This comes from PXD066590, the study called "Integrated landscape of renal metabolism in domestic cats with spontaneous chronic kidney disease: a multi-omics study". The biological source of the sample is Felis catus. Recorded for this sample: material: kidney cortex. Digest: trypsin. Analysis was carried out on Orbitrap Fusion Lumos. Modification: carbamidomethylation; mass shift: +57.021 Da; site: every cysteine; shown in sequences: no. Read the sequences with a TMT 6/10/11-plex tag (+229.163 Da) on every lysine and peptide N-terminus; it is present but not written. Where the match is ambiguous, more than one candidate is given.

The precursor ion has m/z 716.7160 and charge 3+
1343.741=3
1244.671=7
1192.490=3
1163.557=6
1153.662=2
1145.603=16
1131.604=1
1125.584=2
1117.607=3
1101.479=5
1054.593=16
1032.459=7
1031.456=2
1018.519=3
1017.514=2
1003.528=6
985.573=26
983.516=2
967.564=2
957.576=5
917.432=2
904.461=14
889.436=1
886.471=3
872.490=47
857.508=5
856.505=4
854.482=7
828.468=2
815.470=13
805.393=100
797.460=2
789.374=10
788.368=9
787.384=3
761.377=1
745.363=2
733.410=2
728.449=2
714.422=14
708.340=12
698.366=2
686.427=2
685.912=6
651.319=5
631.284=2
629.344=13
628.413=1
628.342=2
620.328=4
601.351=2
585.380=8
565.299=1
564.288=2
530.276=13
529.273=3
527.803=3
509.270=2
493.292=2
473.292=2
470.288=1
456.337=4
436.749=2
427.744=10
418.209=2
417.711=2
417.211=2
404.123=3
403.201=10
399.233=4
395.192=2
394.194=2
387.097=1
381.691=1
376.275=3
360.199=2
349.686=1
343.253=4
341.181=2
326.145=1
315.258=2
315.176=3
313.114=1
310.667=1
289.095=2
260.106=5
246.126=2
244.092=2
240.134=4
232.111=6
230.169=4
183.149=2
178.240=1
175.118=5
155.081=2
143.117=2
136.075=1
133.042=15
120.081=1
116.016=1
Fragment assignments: y1 (175.118), y3 (360.199), y5 (564.288), y6 (651.319), y7 (708.340), y8 (805.393), y8++ (403.201), y9 (904.461), y10 (1003.528), y11 (1163.557), b1 (343.253), b2 (456.337), b3 (585.380), b4 (714.422), b5 (815.470), b6 (872.490), b7 (985.573), b8 (1145.603), b9 (1244.671), b10 (1343.741), y8-H2O (787.384), y8-NH3 (788.368), y8-H2O++ (394.194), b5-H2O (797.460), b6-H2O (854.482), b7-H2O (967.564), a1 (315.258), a4 (686.427), a7 (957.576), a8 (1117.607), int PG (155.081), int CV-CO (232.111), int CV (260.106), int VPGS (341.181), Imm-F (120.081), Imm-C(cam) (133.042), tag ion (230.169)
Candidate sequences:
1) LLEETGICVVPGSGFGQR	0.99
Modified residues: only the fixed ones | Molecular formula: C91[13C]4H155N24[15N]O29S | Calculated monoisotopic mass: 2147.1248 Da | Precursor error: +0.6 ppm | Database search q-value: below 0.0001 | Taxon: Felis catus